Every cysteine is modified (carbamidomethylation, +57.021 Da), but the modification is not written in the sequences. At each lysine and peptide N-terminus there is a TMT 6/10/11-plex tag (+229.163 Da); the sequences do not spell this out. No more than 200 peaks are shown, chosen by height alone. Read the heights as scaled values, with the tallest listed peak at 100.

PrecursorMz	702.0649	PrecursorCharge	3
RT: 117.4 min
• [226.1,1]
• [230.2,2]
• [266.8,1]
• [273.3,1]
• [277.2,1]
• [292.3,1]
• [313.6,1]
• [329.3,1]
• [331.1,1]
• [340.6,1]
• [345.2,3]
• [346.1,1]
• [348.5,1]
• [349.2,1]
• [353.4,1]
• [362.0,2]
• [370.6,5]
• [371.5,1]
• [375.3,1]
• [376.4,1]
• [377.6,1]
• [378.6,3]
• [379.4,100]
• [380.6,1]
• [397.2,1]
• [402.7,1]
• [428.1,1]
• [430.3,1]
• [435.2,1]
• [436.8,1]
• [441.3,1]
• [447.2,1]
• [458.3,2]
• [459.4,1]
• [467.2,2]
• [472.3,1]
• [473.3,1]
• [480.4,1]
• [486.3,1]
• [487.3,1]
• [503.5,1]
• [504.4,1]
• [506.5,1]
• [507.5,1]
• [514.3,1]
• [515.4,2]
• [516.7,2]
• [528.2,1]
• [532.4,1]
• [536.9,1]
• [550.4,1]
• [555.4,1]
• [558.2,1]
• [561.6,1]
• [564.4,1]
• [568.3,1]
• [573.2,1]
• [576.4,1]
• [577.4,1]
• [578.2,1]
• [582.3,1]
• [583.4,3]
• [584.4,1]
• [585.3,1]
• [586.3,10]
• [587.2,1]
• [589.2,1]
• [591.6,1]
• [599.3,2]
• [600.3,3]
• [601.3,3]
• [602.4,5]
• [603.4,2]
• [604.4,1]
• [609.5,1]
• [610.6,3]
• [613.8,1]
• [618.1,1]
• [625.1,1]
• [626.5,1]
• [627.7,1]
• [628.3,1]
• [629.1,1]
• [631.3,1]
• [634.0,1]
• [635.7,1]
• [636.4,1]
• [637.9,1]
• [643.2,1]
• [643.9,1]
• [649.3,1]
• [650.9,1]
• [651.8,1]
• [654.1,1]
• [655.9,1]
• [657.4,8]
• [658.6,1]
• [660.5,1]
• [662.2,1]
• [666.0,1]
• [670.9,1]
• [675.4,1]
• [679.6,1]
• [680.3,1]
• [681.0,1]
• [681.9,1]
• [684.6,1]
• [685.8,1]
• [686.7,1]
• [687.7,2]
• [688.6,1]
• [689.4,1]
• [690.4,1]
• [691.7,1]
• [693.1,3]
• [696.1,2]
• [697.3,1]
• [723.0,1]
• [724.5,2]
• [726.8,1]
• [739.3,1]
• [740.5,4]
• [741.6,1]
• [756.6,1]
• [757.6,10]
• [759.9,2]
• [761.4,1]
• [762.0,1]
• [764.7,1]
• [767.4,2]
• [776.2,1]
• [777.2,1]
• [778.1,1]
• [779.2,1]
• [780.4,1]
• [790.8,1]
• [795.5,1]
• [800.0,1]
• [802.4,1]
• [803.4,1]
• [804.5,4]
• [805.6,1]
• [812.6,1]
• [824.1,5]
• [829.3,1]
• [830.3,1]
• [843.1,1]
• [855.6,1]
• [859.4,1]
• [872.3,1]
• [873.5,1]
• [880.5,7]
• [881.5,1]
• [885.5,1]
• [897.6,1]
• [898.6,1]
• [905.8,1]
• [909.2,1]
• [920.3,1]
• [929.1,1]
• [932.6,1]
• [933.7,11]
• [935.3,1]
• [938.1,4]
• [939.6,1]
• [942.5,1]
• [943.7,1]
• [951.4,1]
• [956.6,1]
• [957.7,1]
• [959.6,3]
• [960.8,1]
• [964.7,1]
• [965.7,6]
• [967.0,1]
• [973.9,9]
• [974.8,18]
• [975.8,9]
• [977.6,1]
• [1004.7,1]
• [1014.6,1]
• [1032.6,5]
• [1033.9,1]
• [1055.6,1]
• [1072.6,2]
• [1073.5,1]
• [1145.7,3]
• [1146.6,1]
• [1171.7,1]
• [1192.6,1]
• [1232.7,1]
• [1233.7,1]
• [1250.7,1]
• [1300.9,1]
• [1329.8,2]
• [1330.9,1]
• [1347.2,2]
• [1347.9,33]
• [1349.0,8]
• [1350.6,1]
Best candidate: DLGAAFEVLSDPQKR
Estimated confidence: secure
PTMs: only the fixed ones; Error: -0.1 ppm; Bonds covered: 10 of 14; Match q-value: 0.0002; Protein match: DnaJ subfamily A member 2 (PAPYR_431, A0ABQ8UVP4); Position in protein: 58-72; Precursor neutral mass: 2103.173 Da
Peak assignments: 757.6 (y4), 379.4 (y4(2+)), 959.6 (y6 +SD), 824.1 (y13(2+)), 880.5 (y14(2+) +L), 345.2 (b1 +D), 515.4 (b3 +LG), 657.4 (b5 +AA), 804.5 (b6 +F), 933.7 (b7 +E), 1032.6 (b8 +V), 1145.7 (b9 +L), 1347.9 (b11 +SD), 965.7 (b14(2+) +PQK), 740.5 (y4-NH3), 586.3 (b4 or y8(2+)), 741.6 (y4-NH3 iso1), 805.6 (b6 iso1), 960.8 (y6 iso1), 1146.6 (b9 iso1), 1349.0 (b11 iso1)

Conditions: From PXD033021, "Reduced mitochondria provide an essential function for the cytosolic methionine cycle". The sample originates from Paratrimastix pyriformis. Sample conditions: material: cells; tmt channels: differential centrifugation subcellular fractions (LOPIT). The digesting enzyme was trypsin. Fragmentation: CID; instrument: Orbitrap Fusion. Low-resolution MS/MS; allow 0.5 m/z on fragment masses.